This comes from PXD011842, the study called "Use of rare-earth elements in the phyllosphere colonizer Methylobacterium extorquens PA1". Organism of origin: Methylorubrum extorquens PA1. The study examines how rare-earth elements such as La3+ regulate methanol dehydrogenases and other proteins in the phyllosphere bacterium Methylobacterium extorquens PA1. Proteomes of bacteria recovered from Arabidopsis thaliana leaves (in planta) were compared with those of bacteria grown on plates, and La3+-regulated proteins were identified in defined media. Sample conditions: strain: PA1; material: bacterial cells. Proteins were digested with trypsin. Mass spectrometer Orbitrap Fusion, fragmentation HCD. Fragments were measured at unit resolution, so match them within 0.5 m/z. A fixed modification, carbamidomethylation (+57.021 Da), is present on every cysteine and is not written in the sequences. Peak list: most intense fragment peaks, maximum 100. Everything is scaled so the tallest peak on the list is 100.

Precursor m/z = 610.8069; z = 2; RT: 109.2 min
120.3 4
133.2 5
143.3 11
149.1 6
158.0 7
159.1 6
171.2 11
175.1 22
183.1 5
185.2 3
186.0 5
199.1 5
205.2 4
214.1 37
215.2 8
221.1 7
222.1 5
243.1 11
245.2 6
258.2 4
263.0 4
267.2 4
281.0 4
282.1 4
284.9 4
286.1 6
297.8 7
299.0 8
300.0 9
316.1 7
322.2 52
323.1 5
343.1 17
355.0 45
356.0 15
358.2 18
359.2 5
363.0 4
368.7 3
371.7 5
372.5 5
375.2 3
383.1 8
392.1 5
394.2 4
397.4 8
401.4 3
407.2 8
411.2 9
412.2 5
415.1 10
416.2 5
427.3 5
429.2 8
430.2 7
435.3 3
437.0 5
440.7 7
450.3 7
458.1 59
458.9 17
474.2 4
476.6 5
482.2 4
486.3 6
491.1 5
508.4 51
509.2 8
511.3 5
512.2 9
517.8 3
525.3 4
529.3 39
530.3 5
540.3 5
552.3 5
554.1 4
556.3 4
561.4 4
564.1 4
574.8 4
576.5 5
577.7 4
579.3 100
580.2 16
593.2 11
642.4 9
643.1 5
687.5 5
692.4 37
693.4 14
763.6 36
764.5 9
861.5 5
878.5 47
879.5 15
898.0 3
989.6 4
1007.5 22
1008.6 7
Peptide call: (+43.01)-GLEDAIAWFR
Reliability: probable
Modifications: carbamylation on the N-terminus | Elemental formula: C56H81N15O16 | Monoisotopic mass: 1219.5986 Da | Explained intensity: 56% | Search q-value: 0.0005
What each peak is:
mz,ion
175.1,y1
214.1,b2
322.2,y2
343.1,b3
458.1,b4
458.9,b4 isotope
508.4,y3
509.2,y3 isotope
511.3,b5-H2O
529.3,b5
530.3,b5 isotope
579.3,y4
580.2,y4 isotope
642.4,b6
692.4,y5
693.4,y5 isotope
763.6,y6
764.5,y6 isotope
861.5,y7-NH3
878.5,y7
879.5,y7 isotope
989.6,y8-H2O
1007.5,y8
1008.6,y8 isotope